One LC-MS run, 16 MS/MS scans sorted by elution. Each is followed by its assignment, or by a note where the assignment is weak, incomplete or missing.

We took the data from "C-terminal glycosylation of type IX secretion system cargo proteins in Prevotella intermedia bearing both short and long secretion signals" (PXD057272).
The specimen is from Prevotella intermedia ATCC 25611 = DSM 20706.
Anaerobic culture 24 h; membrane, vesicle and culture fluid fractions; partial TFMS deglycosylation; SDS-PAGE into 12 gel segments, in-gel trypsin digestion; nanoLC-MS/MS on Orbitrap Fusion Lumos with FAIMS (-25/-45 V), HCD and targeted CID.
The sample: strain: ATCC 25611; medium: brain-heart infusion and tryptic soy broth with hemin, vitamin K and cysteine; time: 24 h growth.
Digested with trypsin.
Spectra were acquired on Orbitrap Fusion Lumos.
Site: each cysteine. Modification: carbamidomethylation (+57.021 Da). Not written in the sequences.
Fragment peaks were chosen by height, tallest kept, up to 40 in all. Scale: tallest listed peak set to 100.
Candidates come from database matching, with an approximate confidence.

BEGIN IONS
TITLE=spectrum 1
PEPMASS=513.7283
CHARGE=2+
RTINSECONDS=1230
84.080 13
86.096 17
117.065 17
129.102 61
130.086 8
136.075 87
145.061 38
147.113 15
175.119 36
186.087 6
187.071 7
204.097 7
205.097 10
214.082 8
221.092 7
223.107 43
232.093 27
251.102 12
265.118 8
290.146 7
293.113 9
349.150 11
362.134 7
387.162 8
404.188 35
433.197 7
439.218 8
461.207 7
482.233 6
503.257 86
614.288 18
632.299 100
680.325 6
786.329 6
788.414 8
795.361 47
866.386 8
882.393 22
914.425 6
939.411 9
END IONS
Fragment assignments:
117.07	a2
136.08	imm(Y)
145.06	b2
175.12	y1
204.10	a3
214.08	b3-H2O
223.11	int(SY-CO)
232.09	b3
251.10	int(SY)
265.12	int(YE-CO)
290.15	y2
293.11	int(YE)
387.16	y3-NH3
404.19	y3
461.21	y8-H2O++
503.26	y4
614.29	y5-H2O
632.30	y5
795.36	y6
882.39	y7
939.41	y8
Plausible peptides:
1. SGSYEVNDR (prob. 0.99)
Matched intensity: 74%

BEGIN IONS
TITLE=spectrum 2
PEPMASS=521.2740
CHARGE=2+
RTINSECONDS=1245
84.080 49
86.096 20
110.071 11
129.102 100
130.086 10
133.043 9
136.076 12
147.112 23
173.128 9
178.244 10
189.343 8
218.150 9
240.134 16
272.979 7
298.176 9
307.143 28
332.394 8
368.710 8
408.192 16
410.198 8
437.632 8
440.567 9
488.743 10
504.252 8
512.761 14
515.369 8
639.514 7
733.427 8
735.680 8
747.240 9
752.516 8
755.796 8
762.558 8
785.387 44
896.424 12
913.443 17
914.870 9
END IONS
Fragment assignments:
84.08	imm(K-NH3)
86.10	imm(L/I)
129.10	y1-H2O
130.09	y1-NH3
133.04	imm(C(cam))
136.08	imm(Y)
147.11	y1
240.13	b2-NH3
307.14	y2
408.19	y3
504.25	b4-NH3
512.76	parent-NH3++
785.39	y6
896.42	y7-NH3
913.44	y7
Plausible peptides:
1. KQYTLTCK (prob. 0.99)
Matched intensity: 67%

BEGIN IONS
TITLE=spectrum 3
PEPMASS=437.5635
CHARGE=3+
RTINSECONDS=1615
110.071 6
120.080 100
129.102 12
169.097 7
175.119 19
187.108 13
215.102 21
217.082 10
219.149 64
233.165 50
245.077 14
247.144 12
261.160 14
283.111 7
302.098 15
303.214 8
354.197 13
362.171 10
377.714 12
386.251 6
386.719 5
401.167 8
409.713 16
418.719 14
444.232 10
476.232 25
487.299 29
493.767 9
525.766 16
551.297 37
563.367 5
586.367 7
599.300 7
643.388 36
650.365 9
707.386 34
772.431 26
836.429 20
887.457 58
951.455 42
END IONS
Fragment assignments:
120.08	imm(F)
175.12	y1
187.11	int(VD-CO)
215.10	int(VD)
217.08	int(DE-CO)
219.15	int(FV-CO)
233.17	a2
245.08	int(DE)
247.14	int(FV)
261.16	b2
302.10	int(DEG)
303.21	y2
354.20	y6++
362.17	int(FVD)
386.25	y3-CH4SO
386.72	y7-CH4SO++
401.17	int(VDEG)
409.71	y7-H2O++
418.72	y7++
444.23	y8-CH4SO++
476.23	y8++
487.30	y4-CH4SO
493.77	y9-CH4SO++
525.77	y9++
551.30	y4
586.37	y5-CH4SO
599.30	y10++
643.39	y6-CH4SO
650.37	y5
707.39	y6
772.43	y7-CH4SO
836.43	y7
887.46	y8-CH4SO
951.46	y8
Plausible peptides:
1. IFVDEGVTM(+15.99)KR (prob. 0.99)
Matched intensity: 94%

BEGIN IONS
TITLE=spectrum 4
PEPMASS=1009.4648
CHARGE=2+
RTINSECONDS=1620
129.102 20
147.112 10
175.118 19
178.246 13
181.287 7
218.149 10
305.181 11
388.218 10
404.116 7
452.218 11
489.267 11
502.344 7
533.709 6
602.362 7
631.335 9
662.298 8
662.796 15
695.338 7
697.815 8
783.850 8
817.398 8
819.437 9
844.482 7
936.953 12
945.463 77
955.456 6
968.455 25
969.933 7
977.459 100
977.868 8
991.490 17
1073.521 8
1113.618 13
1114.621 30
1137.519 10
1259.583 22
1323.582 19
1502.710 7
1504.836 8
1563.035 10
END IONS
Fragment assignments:
129.10	y1-H2O
147.11	y1
218.15	y2
305.18	y3
388.22	y4-CH4SO
452.22	y4
489.27	y5-CH4SO
631.34	y7-CH4SO
662.30	b11++
695.34	y7
697.82	b12++
783.85	b14++
817.40	y9-CH4SO
977.46	parent-CH4SO++
1073.52	b9-CH4SO
1137.52	b9
1259.58	b11-CH4SO
1323.58	b11
1502.71	b14-CH4SO
Plausible peptides:
1. EIVREM(+15.99)YAEADAATM(+15.99)SAK (prob. 0.90)
Matched intensity: 49%

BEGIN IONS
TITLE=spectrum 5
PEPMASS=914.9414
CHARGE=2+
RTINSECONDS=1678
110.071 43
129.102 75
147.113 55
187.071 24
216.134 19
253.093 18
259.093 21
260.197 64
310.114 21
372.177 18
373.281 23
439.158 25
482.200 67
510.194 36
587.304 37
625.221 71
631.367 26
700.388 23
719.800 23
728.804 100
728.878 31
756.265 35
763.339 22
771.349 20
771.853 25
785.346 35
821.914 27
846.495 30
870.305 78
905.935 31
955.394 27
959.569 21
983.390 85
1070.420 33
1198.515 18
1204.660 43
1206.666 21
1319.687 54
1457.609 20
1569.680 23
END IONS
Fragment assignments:
110.07	imm(H)
129.10	y1-H2O
147.11	y1
187.07	b2
216.13	int(SK)
253.09	int(HD)
259.09	int(EE)
260.20	y2
310.11	int(GHD)
372.18	int(EEI)
373.28	y3
439.16	int(DEGH)
482.20	a5
510.19	b5
625.22	b6
631.37	y5
719.80	b13-H2O++
728.80	b13++
728.88	y12++
756.27	b7
785.35	b14++
821.91	y14++
846.50	y7
870.31	b8
905.94	parent-H2O++
955.39	a9
959.57	y8
983.39	b9
1070.42	b10
1198.52	b11
1204.66	y10
1319.69	y11
1569.68	b14
Plausible peptides:
1. ADEGHDMNISKEEIIK (prob. 0.99)
Matched intensity: 89%

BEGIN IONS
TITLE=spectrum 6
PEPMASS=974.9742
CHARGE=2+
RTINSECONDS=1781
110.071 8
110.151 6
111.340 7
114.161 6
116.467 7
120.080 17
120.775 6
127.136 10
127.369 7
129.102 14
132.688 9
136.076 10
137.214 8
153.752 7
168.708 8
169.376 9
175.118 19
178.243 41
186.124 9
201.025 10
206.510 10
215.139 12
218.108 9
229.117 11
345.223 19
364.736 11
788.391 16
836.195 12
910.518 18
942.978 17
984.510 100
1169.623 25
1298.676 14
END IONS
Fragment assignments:
120.08	imm(F)
175.12	y1
186.12	int(GK)
215.14	a2
229.12	int(DI)
345.22	y3
788.39	y7
942.98	parent-CH4SO++
984.51	y9
1169.62	y11
1298.68	y12
Plausible peptides:
1. LENFM(+15.99)EGKPVAEQDIGR (prob. 0.90)
Matched intensity: 52%

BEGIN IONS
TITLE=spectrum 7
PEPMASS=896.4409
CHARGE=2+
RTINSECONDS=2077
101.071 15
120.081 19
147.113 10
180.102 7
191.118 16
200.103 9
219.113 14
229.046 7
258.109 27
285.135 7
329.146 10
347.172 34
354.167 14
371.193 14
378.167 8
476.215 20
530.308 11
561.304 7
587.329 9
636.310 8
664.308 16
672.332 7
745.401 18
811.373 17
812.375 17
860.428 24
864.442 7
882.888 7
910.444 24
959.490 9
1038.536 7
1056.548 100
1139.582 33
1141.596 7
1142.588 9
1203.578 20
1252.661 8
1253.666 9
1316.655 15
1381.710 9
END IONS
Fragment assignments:
101.07	imm(Q)
120.08	imm(F)
147.11	y1
191.12	a2
200.10	int(AQ)
219.11	b2
258.11	int(QE)
285.14	int(HF)
329.15	int(AQE)
347.17	b3
371.19	int(QEL)
476.22	b4
530.31	y4
587.33	y5
672.33	b6-CH4SO
745.40	y7
860.43	y8
864.44	parent-CH4SO++
959.49	y9
1038.54	y10-H2O
1056.55	y10
1139.58	y11-CH4SO
1203.58	y11
1252.66	y12-CH4SO
1253.67	y12-CH4SO iso1
1316.66	y12
1381.71	y13-CH4SO
Plausible peptides:
1. FAQELM(+15.99)PVDASGHFVK (prob. 0.99)
Matched intensity: 76%

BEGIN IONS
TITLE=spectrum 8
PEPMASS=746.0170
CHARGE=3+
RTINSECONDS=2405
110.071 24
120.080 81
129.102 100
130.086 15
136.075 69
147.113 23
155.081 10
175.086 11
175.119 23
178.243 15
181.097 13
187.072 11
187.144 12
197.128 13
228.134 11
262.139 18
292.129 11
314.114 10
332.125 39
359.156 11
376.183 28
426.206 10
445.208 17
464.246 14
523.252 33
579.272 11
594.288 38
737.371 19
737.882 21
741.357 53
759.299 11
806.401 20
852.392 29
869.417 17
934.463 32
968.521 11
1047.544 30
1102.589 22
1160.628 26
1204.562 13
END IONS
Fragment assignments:
120.08	imm(F)
129.10	y1-H2O
130.09	y1-NH3
136.08	imm(Y)
147.11	y1
187.07	int(GE)
197.13	int(PV)
262.14	y2
292.13	int(YQ)
359.16	y3-NH3
376.18	y3
426.21	y7-H2O++
523.25	y4
594.29	y5
741.36	y6
852.39	y7-NH3
869.42	y7
1204.56	b11
Plausible peptides:
1. FGIKPVM(+15.99)GEDNYQFAFNDK (prob. 0.90)
Matched intensity: 59%

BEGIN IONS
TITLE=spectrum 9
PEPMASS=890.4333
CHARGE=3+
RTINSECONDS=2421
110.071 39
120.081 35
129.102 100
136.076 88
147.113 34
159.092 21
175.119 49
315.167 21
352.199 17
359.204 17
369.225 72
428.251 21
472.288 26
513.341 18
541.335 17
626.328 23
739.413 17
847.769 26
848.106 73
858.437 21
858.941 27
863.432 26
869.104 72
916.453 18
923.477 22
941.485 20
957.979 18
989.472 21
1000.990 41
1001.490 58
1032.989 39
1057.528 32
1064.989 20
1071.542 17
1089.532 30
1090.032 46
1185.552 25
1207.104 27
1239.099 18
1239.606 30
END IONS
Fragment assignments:
120.08	imm(F)
175.12	y1
315.17	b3
359.20	y3
428.25	b4
472.29	y4
513.34	a5
541.34	b5
869.10	parent-CH4SO+++
1032.99	y18-CH4SO++
1064.99	y18++
1239.10	b22-H2O++
1239.61	b22-H2O++ iso1
Plausible peptides:
1. KGELLSM(+15.99)DTEGDRVNIM(+15.99)FEIPSR (prob. 0.90)
Matched intensity: 28%

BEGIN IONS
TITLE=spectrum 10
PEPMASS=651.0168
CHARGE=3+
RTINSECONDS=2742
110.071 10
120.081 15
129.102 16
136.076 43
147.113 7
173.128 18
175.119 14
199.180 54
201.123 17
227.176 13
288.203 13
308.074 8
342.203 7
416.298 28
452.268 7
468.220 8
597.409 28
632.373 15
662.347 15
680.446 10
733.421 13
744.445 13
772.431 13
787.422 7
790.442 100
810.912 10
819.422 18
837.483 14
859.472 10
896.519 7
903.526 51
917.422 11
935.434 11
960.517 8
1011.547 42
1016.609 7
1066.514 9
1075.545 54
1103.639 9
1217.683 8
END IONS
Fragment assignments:
129.10	y1-H2O
147.11	y1
173.13	a2
201.12	b2
308.07	int(CM(+15.99))
416.30	y3
452.27	y8++
632.37	y5
733.42	y6
772.43	y7-H2O
787.42	y14-CH4SO++
790.44	y7
810.91	y14-NH3++
819.42	y14++
903.53	y8
917.42	b8-H2O
935.43	b8
1016.61	y9
1103.64	y10
1217.68	y11
Plausible peptides:
1. LSLCM(+15.99)LNSLIGTTDLRK (prob. 0.99)
Matched intensity: 49%
Apparently also in the isolation window: LIDTDM(+15.99)PIVIR [z=2] - y1 175.12, b2 227.18, y2 288.20, b3 342.20, y5 597.41, y6 744.45, y7 859.47, y8 960.52, y9 1075.55

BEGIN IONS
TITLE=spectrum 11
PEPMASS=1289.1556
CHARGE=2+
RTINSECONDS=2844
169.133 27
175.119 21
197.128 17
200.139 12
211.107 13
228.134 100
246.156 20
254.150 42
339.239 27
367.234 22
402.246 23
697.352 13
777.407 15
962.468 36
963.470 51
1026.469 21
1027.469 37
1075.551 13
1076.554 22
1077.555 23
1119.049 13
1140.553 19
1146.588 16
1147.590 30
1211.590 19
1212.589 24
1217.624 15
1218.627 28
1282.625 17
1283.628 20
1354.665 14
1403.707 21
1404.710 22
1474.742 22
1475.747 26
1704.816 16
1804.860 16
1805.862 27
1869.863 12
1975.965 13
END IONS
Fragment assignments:
175.12	y1
200.14	a2
211.11	b2-NH3
228.13	b2
246.16	y2
254.15	int(PVG)
367.23	int(IPVG)
402.25	y4
Plausible peptides:
1. LNIPVGLTNDANAAAIGEM(+15.99)MYGVAR (prob. 0.35)
2. LNIPVGLTNDANAAAIGEMM(+15.99)YGVAR (prob. 0.25)
3. other (prob. 0.40)
Too few site-determining ions to place the modification firmly.

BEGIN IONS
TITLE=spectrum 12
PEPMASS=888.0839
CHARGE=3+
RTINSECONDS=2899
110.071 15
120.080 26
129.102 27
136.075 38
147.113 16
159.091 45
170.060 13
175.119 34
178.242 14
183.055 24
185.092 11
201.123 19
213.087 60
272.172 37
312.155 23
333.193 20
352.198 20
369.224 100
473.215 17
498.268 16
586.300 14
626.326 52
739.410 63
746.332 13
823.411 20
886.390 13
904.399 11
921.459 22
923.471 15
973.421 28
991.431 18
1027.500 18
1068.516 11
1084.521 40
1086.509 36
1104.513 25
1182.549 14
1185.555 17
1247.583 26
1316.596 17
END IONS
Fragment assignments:
110.07	imm(H)
120.08	imm(F)
129.10	y1-H2O
136.08	imm(Y)
147.11	y1
159.09	imm(W)
185.09	int(PD-CO)
201.12	int(SL)
213.09	int(PD)
312.16	int(PDV)
333.19	y2
473.22	b4
586.30	b5
746.33	b6
823.41	y7
886.39	b8-H2O
904.40	b8
973.42	b9-H2O
991.43	b9
1027.50	y9
1084.52	y10
1086.51	b10-H2O
1104.51	b10
1247.58	y11
1316.60	b12
Plausible peptides:
1. ATYHLCGTSLPDVYGGFGTNFAWK (prob. 0.99)
Matched intensity: 57%

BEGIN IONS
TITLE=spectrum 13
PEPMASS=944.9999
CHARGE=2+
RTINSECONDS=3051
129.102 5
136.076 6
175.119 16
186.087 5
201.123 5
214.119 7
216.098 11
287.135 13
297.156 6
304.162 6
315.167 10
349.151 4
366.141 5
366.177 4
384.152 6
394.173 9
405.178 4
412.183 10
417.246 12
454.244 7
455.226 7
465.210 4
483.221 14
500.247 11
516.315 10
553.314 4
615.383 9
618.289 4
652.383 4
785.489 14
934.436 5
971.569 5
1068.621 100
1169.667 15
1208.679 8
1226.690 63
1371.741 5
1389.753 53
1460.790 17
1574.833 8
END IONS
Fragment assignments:
136.08	imm(Y)
175.12	y1
186.09	int(NA)
201.12	int(VT)
214.12	b3
216.10	int(TN)
287.14	y2-NH3
297.16	b4-H2O
304.16	y2
315.17	b4
349.15	int(NAY)
412.18	b5-NH3
417.25	y3
454.24	int(PWGL)
483.22	b6-NH3
500.25	b6
516.32	y4
553.31	int(PWGLV)
615.38	y5
652.38	int(PWGLVV)
785.49	y7
971.57	y8
1068.62	y9
1169.67	y10
1208.68	y11-H2O
1226.69	y11
1371.74	y12-H2O
1389.75	y12
1460.79	y13
1574.83	y14
Plausible peptides:
1. GGVTNAYGTPWGLVVLER (prob. 0.99)
Matched intensity: 90%

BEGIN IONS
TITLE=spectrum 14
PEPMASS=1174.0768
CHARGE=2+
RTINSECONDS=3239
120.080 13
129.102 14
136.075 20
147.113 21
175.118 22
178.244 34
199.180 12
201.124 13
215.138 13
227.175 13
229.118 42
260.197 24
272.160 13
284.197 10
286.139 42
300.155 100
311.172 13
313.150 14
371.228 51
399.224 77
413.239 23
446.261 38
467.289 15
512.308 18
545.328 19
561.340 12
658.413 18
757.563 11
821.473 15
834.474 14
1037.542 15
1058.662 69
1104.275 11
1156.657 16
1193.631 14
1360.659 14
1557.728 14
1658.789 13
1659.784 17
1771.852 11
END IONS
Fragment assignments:
129.10	y1-H2O
136.08	imm(Y)
147.11	y1
199.18	int(IL-CO)
201.12	a2
215.14	int(LT)
227.18	int(IL)
229.12	b2
260.20	y2
272.16	a3
284.20	int(AVI)
286.14	int(DAV)
300.16	b3
371.23	y3-H2O
399.22	b4
446.26	y4
512.31	b5
545.33	y5
658.41	y6
821.47	y7
1037.54	y9
1557.73	y14-CH4SO
1771.85	y16-CH4SO
Plausible peptides:
1. IDAVILTGGM(+15.99)CYSEYLVGELK (prob. 0.99)
Matched intensity: 65%

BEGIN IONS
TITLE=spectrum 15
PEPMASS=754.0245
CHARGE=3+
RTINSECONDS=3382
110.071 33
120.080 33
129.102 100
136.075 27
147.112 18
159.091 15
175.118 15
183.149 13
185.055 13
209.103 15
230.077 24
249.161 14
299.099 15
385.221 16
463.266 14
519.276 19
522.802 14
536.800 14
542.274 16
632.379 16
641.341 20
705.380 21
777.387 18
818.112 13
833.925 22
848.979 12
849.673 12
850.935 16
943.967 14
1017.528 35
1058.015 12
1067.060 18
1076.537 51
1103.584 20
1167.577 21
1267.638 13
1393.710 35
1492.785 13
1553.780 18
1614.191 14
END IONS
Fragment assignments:
120.08	imm(F)
129.10	y1-H2O
136.08	imm(Y)
147.11	y1
230.08	b2
299.10	b3-H2O
777.39	y13++
833.93	y14++
943.97	y16++
1103.58	y9-CH4SO
1167.58	y9
Plausible peptides:
1. DNSGGYLESAVQM(+15.99)AEEFLRK (prob. 0.90)
Matched intensity: 37%
Apparently also in the isolation window: KVSFVAHVGFLGWQSVKEDK [z=3] - y4 519.28, b6 632.38, y6 705.38, y9 1076.54, y12 1393.71, y13 1492.79

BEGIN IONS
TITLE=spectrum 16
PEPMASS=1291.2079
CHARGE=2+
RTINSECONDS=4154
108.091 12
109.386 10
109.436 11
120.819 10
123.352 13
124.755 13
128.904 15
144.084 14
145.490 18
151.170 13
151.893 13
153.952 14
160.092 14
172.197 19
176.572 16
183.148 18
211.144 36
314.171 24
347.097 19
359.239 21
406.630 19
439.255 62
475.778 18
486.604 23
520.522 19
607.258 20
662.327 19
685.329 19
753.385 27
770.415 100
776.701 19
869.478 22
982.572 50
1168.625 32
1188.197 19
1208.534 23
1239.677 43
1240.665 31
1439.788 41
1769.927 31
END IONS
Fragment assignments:
439.26	int(PLLD)
753.39	y7-NH3
770.42	y7
869.48	y8
982.57	y9
1168.63	y11
1239.68	y12
1439.79	y14
1769.93	y17
Plausible peptides:
1. LIPLLDFCAVSIAADLVPVVGENR (prob. 0.90)
Matched intensity: 42%